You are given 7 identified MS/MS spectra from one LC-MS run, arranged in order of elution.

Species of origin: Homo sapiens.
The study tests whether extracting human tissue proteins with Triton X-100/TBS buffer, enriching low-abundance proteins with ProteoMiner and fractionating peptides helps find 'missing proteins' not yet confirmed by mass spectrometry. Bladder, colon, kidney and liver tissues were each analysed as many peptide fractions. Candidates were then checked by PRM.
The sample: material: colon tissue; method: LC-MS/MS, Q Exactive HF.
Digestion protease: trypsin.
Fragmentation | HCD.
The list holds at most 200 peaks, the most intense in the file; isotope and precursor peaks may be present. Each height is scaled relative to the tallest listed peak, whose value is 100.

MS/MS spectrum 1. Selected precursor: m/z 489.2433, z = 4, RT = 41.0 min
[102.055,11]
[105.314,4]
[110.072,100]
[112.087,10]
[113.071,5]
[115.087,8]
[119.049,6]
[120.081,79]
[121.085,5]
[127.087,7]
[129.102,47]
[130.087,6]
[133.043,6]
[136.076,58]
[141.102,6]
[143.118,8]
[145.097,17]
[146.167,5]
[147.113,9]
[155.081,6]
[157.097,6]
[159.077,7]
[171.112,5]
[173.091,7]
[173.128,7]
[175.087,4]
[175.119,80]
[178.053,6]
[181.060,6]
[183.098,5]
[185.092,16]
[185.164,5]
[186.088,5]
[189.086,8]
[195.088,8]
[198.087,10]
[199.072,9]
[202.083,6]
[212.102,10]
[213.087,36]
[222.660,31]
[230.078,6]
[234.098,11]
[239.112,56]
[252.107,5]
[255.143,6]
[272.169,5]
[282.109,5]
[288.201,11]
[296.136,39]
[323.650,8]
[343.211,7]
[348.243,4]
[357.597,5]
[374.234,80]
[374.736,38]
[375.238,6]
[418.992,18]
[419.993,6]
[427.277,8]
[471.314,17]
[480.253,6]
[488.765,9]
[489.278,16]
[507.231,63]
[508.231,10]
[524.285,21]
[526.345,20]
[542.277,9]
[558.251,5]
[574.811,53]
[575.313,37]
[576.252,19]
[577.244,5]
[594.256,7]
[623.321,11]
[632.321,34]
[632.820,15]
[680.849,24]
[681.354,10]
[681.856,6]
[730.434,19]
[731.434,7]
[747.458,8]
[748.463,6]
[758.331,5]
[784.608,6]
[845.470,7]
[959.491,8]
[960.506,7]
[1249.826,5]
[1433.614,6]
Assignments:
110.072	Imm-H
112.087	Imm-R-17
120.081	Imm-F
121.085	Imm-F 13C
127.087	internal GP-28
145.097	internal TA-28
155.081	internal GP
157.097	internal SP-28
159.077	internal TG
173.091	internal TA
175.119	y(1)
185.092	internal SP
186.088	internal AN
202.083	internal NS
212.102	internal PN
213.087	internal PD
230.078	internal ND
239.112	b(2)
288.201	y(2)
296.136	b(3)
374.234	y(6)^2+
374.736	y(6)^2+ 13C
375.238	y(6)^2+ 13C2
427.277	y(3)-17
480.253	y(8)-17^2+
507.231	b(5)
508.231	b(5) 13C
524.285	y(9)^2+
526.345	y(4)-17
574.811	y(10)^2+
575.313	y(10)^2+ 13C
576.252	b(6)-18
577.244	b(6)-17
594.256	b(6)
623.321	y(11)-18^2+
632.321	y(11)^2+
632.820	y(11)^2+ 13C
680.849	y(12)^2+
681.354	y(12)^2+ 13C
681.856	y(12)^2+ 13C2
730.434	y(6)-17
731.434	y(6)-17 13C
747.458	y(6)
748.463	y(6) 13C
845.470	y(7)-17
959.491	y(8)-17
Best candidate: HTGPNSPDTANDGFVRLR
Certainty: very strong, 99%
Elemental formula: C82H128N28O28
Share of listed intensity explained: 70%

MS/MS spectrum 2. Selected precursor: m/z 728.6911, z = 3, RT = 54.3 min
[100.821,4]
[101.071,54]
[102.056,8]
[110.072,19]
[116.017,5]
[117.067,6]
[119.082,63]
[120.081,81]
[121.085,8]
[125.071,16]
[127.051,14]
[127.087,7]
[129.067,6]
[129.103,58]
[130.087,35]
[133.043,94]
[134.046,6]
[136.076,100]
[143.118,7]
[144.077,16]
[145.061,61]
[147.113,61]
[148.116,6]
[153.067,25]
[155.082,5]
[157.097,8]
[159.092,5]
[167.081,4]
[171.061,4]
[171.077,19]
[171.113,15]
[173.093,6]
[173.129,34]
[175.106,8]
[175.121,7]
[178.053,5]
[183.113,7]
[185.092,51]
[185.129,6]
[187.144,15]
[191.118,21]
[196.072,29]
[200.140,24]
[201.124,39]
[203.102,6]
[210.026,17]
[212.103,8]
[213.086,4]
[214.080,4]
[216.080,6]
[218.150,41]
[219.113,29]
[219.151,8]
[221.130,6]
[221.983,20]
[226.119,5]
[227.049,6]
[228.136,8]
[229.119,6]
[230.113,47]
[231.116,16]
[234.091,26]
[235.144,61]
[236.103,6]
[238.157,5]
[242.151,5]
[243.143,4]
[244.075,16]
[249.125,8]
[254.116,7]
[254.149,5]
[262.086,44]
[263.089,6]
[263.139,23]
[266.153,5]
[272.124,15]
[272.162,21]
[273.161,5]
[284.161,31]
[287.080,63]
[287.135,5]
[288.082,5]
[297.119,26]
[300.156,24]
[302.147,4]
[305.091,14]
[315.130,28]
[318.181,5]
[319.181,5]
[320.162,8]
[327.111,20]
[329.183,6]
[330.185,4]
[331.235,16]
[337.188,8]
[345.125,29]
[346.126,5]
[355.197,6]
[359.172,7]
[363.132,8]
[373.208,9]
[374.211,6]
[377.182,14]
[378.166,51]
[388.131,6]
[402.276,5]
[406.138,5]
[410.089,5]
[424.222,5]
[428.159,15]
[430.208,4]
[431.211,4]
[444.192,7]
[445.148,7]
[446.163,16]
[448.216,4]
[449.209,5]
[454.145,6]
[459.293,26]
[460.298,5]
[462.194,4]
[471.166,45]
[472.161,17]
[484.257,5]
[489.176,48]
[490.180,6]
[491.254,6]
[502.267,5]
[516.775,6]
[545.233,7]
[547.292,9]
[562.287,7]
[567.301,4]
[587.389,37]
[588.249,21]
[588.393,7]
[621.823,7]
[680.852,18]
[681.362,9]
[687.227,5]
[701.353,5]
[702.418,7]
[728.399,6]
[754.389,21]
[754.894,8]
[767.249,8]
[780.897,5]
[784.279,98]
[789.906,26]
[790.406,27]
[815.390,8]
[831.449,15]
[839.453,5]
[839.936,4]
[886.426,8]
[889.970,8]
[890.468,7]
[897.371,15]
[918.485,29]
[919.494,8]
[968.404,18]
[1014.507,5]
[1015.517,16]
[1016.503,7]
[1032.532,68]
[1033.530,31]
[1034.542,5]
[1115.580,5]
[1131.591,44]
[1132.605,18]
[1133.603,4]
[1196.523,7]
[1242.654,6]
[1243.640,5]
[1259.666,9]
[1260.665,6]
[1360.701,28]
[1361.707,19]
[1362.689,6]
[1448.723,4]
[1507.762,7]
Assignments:
101.071	Imm-Q
102.056	Imm-E
117.067	a(1)
120.081	Imm-F
121.085	Imm-F 13C
129.103	y(1)-18
130.087	y(1)-17
133.043	Imm-C(cam)
134.046	Imm-C(cam) 13C
145.061	b(1)
147.113	y(1)
148.116	y(1) 13C
200.140	y(2)-18
201.124	y(2)-17
218.150	y(2)
219.151	y(2) 13C
242.151	internal GAL
254.149	internal TVA-18
272.162	internal TVA
287.080	b(2)-18
288.082	b(2)-18 13C
305.091	b(2)
318.181	internal VAF
320.162	internal AFT
329.183	internal TQV
331.235	y(3)
345.125	internal C[Carbamidomethyl]TT-18
346.126	internal C[Carbamidomethyl]TT-18 13C
359.172	internal FTQ-18
363.132	internal C[Carbamidomethyl]TT
373.208	internal TTVA
377.182	internal FTQ
388.131	b(3)-18
402.276	y(4)
406.138	b(3)
448.216	internal AFTQ
459.293	y(5)
460.298	y(5) 13C
489.176	b(4)-18
490.180	b(4)-18 13C
516.775	y(10)^2+
587.389	y(6)
588.249	b(5)-18
588.393	y(6) 13C
621.823	y(12)-17^2+
680.852	y(13)^2+
702.418	y(7)
754.389	y(14)^2+
754.894	y(14)^2+ 13C
780.897	y(15)-18^2+
789.906	y(15)^2+
790.406	y(15)^2+ 13C
831.449	y(8)
839.453	y(16)^2+
889.970	y(17)^2+
890.468	y(17)^2+ 13C
918.485	y(9)
919.494	y(9) 13C
1014.507	y(10)-18
1015.517	y(10)-17
1032.532	y(10)
1033.530	y(10) 13C
1034.542	y(10) 13C2
1131.591	y(11)
1242.654	y(12)-17
1259.666	y(12)
1260.665	y(12) 13C
1360.701	y(13)
1361.707	y(13) 13C
1507.762	y(14)
Best candidate: [Carbamyl]-TC[Carbamidomethyl]TTVAFTQVNSEDKGALAK
Certainty: very strong, 99%
Elemental formula: C91H150N26O34S
Share of listed intensity explained: 47%
Species: Homo sapiens

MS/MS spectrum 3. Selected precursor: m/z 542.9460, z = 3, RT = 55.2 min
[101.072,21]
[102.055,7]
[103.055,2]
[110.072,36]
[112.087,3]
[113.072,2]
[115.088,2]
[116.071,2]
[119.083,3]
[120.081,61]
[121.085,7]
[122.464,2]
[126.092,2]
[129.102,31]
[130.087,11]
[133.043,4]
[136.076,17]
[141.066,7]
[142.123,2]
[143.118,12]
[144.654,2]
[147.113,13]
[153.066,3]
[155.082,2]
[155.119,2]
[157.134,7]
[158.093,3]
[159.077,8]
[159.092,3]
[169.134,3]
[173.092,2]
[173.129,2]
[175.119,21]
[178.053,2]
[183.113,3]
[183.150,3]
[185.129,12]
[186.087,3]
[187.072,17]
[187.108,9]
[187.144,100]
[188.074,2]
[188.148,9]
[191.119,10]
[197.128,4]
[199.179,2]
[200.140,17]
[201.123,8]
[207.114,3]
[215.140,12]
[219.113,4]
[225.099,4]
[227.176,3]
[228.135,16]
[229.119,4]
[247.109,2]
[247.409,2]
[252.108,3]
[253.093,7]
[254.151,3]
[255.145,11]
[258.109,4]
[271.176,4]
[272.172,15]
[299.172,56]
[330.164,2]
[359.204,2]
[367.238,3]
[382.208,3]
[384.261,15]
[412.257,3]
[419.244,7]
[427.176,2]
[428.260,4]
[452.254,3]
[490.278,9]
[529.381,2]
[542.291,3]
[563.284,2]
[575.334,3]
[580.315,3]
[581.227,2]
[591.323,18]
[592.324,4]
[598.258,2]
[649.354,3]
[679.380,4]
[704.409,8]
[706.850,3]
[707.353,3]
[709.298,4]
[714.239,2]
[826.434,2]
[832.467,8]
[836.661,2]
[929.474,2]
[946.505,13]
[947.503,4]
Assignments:
101.072	Imm-Q
110.072	Imm-H
112.087	Imm-R-17
120.081	Imm-F
121.085	Imm-F 13C
155.082	internal TA-18
158.093	y(1)-17
173.092	internal TA
175.119	y(1)
187.144	a(2)
188.148	a(2) 13C
191.119	internal AF-28
197.128	b(2)-18
201.123	internal LD-28
215.140	b(2)
219.113	internal AF
225.099	internal DH-28
229.119	internal LD
252.108	internal HN
253.093	internal DH
255.145	y(2)-17
272.172	y(2)
330.164	b(3)
419.244	y(3)
490.278	y(4)
591.323	y(5)
592.324	y(5) 13C
704.409	y(6)
706.850	y(12)^2+
707.353	y(12)^2+ 13C
832.467	y(7)
929.474	y(8)-17
946.505	y(8)
947.503	y(8) 13C
Best candidate: TLDVDHNQLTAFPR
Certainty: very strong, 99%
Elemental formula: C71H111N21O23
Share of listed intensity explained: 53%
Species: Homo sapiens

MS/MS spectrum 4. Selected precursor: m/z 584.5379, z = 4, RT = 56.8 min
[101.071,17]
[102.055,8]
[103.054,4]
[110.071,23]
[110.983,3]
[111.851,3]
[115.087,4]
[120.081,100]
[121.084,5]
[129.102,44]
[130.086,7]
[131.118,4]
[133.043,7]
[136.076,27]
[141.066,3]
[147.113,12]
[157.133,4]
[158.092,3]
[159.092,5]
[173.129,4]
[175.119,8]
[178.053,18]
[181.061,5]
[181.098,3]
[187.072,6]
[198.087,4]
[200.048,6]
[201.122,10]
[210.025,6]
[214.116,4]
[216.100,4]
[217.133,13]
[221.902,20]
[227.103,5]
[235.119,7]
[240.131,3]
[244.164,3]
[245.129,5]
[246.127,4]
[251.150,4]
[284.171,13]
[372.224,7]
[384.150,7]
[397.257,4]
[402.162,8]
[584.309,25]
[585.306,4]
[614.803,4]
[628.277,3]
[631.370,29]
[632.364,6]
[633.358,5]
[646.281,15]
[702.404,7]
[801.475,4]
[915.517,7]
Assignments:
101.071	a(1)
102.055	Imm-E
110.071	Imm-H
120.081	Imm-F
121.084	Imm-F 13C
129.102	y(1)-18
130.086	y(1)-17
133.043	Imm-C(cam)
147.113	y(1)
187.072	internal GE
198.087	b(2)-18
216.100	b(2)
227.103	internal EP
235.119	internal PH
245.129	a(3)
251.150	internal HL
284.171	y(2)
384.150	b(4)-18
397.257	y(3)
402.162	b(4)
628.277	b(6)-18
631.370	y(5)
646.281	b(6)
702.404	y(6)
801.475	y(7)
915.517	y(8)
Best candidate: QSGEPFLQDGSC[Carbamidomethyl]INVAPHLHK isolated at M+1
Certainty: strong, 90%
Elemental formula: C101H156N30O32S
Share of listed intensity explained: 62%
Species: Homo sapiens

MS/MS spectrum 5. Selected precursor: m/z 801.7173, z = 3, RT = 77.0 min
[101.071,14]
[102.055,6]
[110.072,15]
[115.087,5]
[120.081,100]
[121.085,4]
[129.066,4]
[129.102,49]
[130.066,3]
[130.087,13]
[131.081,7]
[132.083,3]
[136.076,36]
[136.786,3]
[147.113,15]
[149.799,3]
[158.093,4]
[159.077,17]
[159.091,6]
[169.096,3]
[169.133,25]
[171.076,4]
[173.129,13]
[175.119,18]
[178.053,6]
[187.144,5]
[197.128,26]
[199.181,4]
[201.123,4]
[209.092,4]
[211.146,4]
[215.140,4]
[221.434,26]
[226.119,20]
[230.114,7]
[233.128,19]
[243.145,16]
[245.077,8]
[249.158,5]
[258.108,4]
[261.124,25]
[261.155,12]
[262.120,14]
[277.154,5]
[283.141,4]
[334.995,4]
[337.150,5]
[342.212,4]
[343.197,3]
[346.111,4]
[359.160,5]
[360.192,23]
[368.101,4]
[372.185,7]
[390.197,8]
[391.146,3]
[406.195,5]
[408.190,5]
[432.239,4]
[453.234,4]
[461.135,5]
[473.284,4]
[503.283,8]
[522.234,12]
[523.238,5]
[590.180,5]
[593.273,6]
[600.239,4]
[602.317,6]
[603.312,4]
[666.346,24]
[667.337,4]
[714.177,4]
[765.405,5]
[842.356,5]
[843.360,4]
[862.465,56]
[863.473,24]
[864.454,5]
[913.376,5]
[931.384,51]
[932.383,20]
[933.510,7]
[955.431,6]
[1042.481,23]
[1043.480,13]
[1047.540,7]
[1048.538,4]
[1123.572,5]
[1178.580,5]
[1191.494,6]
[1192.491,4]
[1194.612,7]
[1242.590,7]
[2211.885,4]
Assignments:
102.055	Imm-E
120.081	Imm-F
121.085	Imm-F 13C
129.102	y(1)-18
130.087	y(1)-17
131.081	y(2)^2+
136.076	Imm-Y
147.113	y(1)
243.145	y(2)-18
261.155	y(2)
283.141	internal NAP
342.212	internal NKV
360.192	internal VPY
372.185	y(3)-18
390.197	y(3)
406.195	internal YLE
408.190	internal PYF
503.283	y(4)
522.234	internal PYFN
523.238	internal PYFN 13C
593.273	internal PYFNA
602.317	internal PVYLE
666.346	y(5)
765.405	y(6)
862.465	y(7)
863.473	y(7) 13C
931.384	b(8)-17
932.383	b(8)-17 13C
933.510	y(8)
1047.540	y(9)
1048.538	y(9) 13C
1191.494	b(10)-17
1192.491	b(10)-17 13C
1194.612	y(10)
Best candidate: C[Carbamidomethyl]TTDENKVPYFNAPVYLENK isolated at M+1
Certainty: strong, 90%
Elemental formula: C107H160N26O35S
Share of listed intensity explained: 54%
Species: Homo sapiens

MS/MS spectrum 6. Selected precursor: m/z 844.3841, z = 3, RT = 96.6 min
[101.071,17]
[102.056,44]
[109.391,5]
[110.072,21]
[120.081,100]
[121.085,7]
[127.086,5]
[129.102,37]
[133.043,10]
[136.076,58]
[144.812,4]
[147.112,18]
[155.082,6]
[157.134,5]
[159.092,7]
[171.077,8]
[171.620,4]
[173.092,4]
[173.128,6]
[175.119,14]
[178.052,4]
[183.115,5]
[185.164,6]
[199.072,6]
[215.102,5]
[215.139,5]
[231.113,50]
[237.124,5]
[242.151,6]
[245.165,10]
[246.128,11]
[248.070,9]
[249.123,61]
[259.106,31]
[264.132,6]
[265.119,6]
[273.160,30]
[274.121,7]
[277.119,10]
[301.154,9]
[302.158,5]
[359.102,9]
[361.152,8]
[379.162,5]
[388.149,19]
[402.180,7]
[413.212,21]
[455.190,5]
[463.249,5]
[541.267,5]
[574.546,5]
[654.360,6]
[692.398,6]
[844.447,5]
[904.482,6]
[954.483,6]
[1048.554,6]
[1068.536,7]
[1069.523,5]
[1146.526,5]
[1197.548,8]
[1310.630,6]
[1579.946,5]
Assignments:
101.071	Imm-Q
102.056	a(1)
110.072	Imm-H
120.081	Imm-F
121.085	Imm-F 13C
129.102	y(1)-18
133.043	Imm-C(cam)
136.076	Imm-Y
147.112	y(1)
159.092	Imm-W
242.151	internal IQ
246.128	internal C[Carbamidomethyl]I-28
248.070	internal SC[Carbamidomethyl]
249.123	a(2)
259.106	b(2)-18
274.121	internal C[Carbamidomethyl]I
277.119	b(2)
361.152	internal SC[Carbamidomethyl]I
388.149	b(3)-18
402.180	internal C[Carbamidomethyl]IQ
413.212	y(3)
455.190	internal QYY
541.267	y(4)
654.360	y(5)
954.483	y(7)
1068.536	y(8)
1197.548	y(9)
1310.630	y(10)
Best candidate: EFESC[Carbamidomethyl]IQYYLENNWLQHEK isolated at M+1
Certainty: strong, 90%
Elemental formula: C114H160N28O36S
Share of listed intensity explained: 67%
Species: Homo sapiens

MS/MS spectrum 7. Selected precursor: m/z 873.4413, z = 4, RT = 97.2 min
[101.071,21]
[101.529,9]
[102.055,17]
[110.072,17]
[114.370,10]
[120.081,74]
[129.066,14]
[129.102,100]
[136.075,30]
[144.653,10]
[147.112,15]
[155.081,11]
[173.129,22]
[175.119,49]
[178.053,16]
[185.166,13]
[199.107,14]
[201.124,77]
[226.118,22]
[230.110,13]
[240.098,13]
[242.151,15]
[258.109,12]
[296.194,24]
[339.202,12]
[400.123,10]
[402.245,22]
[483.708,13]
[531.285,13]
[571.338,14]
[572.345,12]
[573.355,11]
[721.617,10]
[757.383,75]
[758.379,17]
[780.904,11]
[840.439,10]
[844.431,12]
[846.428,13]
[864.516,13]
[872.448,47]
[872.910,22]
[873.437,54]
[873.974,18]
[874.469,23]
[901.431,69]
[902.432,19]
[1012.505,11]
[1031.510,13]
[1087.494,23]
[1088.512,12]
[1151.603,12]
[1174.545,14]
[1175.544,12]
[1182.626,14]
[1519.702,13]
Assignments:
101.071	Imm-Q
102.055	Imm-E
110.072	Imm-H
120.081	Imm-F
129.066	internal GA
173.129	a(2)
175.119	y(1)
201.124	b(2)
226.118	internal PQ
240.098	internal EQ-18
242.151	internal LQ
258.109	internal EQ
296.194	b(3)-18
339.202	internal PQL
402.245	y(4)
531.285	y(5)
757.383	y(7)
844.431	y(8)
873.437	precursor^4+
901.431	y(9)
902.432	y(9) 13C
1087.494	y(11)
1174.545	y(12)
1175.544	y(12) 13C
Best candidate: LSLSPALQDALHTFPQLQVEQSGEGSPEEGAVR
Certainty: strong, 90%
Elemental formula: C151H240N42O53
Share of listed intensity explained: 56%
Species: Homo sapiens